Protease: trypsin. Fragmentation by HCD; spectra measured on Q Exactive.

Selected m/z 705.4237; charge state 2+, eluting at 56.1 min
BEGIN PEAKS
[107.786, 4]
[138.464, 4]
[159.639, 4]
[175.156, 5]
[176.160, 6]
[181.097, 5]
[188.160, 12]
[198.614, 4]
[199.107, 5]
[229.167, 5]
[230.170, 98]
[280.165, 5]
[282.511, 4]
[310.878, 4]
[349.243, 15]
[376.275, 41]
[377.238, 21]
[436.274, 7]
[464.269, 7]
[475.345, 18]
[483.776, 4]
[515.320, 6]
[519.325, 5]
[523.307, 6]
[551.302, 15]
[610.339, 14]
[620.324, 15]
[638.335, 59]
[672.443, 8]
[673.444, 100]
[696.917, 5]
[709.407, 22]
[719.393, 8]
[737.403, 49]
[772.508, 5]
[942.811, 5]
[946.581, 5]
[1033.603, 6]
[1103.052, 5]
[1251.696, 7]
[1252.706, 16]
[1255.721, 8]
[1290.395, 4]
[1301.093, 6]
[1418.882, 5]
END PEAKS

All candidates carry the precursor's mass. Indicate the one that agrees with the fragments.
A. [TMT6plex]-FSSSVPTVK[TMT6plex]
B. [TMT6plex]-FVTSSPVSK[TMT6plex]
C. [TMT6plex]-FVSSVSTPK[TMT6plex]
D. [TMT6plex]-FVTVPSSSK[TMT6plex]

Option A, [TMT6plex]-FSSSVPTVK[TMT6plex]. Matched b and y ions by option: 11 for A, 3 for B, 3 for C and 3 for D.

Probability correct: 0.99
Fragment annotation: 181.097 is internal PT-H2O; 199.107 is internal PT; 230.170 is tag ion; 349.243 is a1; 376.275 is y1; 377.238 is b1; 436.274 is a2; 464.269 is b2; 475.345 is y2; 523.307 is a3; 551.302 is b3; 610.339 is a4; 620.324 is b4-H2O; 638.335 is b4; 673.444 is y4; 709.407 is a5; 719.393 is b5-H2O; 737.403 is b5; 772.508 is y5; 946.581 is y7; 1033.603 is y8